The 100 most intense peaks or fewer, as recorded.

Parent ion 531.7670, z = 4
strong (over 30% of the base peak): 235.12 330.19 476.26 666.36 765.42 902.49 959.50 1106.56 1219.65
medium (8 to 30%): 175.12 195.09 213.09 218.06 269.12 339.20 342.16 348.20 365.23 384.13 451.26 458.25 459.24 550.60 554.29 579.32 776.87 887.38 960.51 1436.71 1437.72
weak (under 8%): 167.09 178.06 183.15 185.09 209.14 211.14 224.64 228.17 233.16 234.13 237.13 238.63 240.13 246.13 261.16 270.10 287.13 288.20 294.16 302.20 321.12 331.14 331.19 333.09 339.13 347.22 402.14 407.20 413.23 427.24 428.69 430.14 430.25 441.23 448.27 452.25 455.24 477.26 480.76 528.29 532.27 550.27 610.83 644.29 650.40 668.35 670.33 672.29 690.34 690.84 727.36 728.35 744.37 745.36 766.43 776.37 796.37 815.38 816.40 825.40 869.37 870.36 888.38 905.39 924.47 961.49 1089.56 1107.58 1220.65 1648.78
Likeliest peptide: HPLQPDGC(cam)LFGHVSQYLR (99%)
Modifications: carbamidomethylation on C8; Molecular formula: C95H142N28O26S; Calculated monoisotopic mass: 2123.0371 Da; Source protein: Vacuolar protein sorting/targeting protein 10 (SMACR_04327, A0A8S9A505); Position in protein: 1256-1273; Neutral mass: 2123.039 Da; Order taken from the database: H1-P2
Peak identities: internal-GH-CO 167.09; y1 175.12; internal-PL-CO 183.15; internal-PD-CO 185.09; internal-GH 195.09; internal-HV-CO 209.14; internal-PL 211.14; internal-PD 213.09; internal-GC(cam) 218.06; internal-LF-CO 233.16; b2 235.12; internal-HV 237.13; b4++ 238.63; internal-LF 261.16; y2 288.20; internal-GHV 294.16; b3-H2O 330.19; internal-GC(cam)L 331.14; b3-H2O M+1 331.19; internal-DGC(cam) 333.09; internal-PLQ 339.20; internal-FGH 342.16; b3 348.20; internal-PDGC(cam) 430.14; internal-FGHV 441.23; a4 448.27; y3 451.26; internal-LFGH 455.24; b4-H2O 458.25; b4 476.26; b4 M+1 477.26; y14+++ 550.27; y4 579.32; y5 666.36; b6-H2O 670.33; y11++ 690.34; b7-H2O 727.36; b7-NH3 728.35; b7 745.36; y6 765.42; y6 M+1 766.43; y13++ 776.37; b8-H2O 887.38; b8-H2O M+1 888.38; y7 902.49; b8 905.39; y8 959.50; y8 M+1 960.51; y9-NH3 1089.56; y9 1106.56; y10 1219.65; y10 M+1 1220.65; y12 1436.71; y12 M+1 1437.72; y14 1648.78

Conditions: The sample was prepared from Sordaria macrospora. Conditions of this sample: strain: R19027 (wild type); genotype: wild type; genome: PRJNA391581; material: mycelium; time: 7 days; medium: BMM liquid medium; method: trypsin digestion, pH 8. The enzyme used for digestion was trypsin.